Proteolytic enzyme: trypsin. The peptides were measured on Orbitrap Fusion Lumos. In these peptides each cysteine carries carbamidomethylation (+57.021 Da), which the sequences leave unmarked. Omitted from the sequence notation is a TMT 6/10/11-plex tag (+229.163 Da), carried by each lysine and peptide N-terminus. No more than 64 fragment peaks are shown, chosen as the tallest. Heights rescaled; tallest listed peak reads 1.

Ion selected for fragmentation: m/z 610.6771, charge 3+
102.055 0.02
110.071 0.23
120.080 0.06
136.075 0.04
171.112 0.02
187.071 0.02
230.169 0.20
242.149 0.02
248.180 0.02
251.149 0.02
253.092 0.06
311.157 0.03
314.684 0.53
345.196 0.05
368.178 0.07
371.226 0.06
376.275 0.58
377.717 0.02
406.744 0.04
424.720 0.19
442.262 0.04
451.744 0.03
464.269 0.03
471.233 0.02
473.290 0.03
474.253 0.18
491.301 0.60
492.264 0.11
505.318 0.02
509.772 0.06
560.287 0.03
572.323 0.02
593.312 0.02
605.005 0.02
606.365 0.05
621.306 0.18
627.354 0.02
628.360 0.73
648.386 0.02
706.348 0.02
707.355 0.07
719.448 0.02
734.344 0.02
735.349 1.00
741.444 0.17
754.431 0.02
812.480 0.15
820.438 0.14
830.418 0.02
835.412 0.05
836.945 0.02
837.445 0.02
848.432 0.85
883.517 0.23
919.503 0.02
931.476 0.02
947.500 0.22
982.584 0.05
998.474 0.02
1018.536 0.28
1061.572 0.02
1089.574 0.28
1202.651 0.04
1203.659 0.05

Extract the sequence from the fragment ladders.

Precursor at m/z 610.6771 and 3+, hence neutral mass 1829.009 Da.

y series, reading in from the C-terminus, initial value water plus a proton (19.018):
y1 376.275: +357.257 = K(+229.16)
y2 491.301: +115.026 = D
y3 628.360: +137.059 = H
y4 741.444: +113.084 = L/I
y5 812.480: +71.036 = A
y6 883.517: +71.037 = A
y7 982.584: +99.067 = V
Last y -> MH+ (whole peptide): 847.43 = residues not identified by this step

b series read N-terminus first; origin at a proton (1.007):
b1 345.196: +344.189 = D with the terminal +229.16
b2 492.264: +147.068 = F
b3 621.306: +129.042 = E
b4 735.349: +114.043 = N
b5 848.432: +113.083 = L/I
b6 947.500: +99.068 = V
b7 1018.536: +71.036 = A
b8 1089.574: +71.038 = A
b9 1202.651: +113.077 = L/I
The last b ion falls 609.36 short of MH+ minus water, which corresponds to residues not identified by this step

Answer: the peptide is DFENLVAAIHDK, with calculated mass 1829.009 Da. Note that the steps do not separate L from I.

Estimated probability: 99%
Fragment assignments: 376.275 -> y1, 491.301 -> y2, 628.360 -> y3, 314.684 -> y3^2, 741.444 -> y4, 371.226 -> y4^2, 812.480 -> y5, 406.744 -> y5^2, 883.517 -> y6, 442.262 -> y6^2, 982.584 -> y7, 345.196 -> b1, 492.264 -> b2, 621.306 -> b3, 735.349 -> b4, 848.432 -> b5, 947.500 -> b6, 1018.536 -> b7, 1089.574 -> b8, 1202.651 -> b9, 473.290 -> y2-H2O, 474.253 -> b2-H2O, 830.418 -> b5-H2O, 464.269 -> a2, 593.312 -> a3, 707.355 -> a4, 820.438 -> a5, 919.503 -> a6, 605.005 -> parent-NH3^3, 171.112 -> VA internal, 242.149 -> VAA internal, 251.149 -> IH internal, 253.092 -> HD internal, 102.055 -> immonium E, 110.071 -> immonium H, 120.080 -> immonium F, 230.169 -> cleaved tag, 1203.659 -> b9 iso1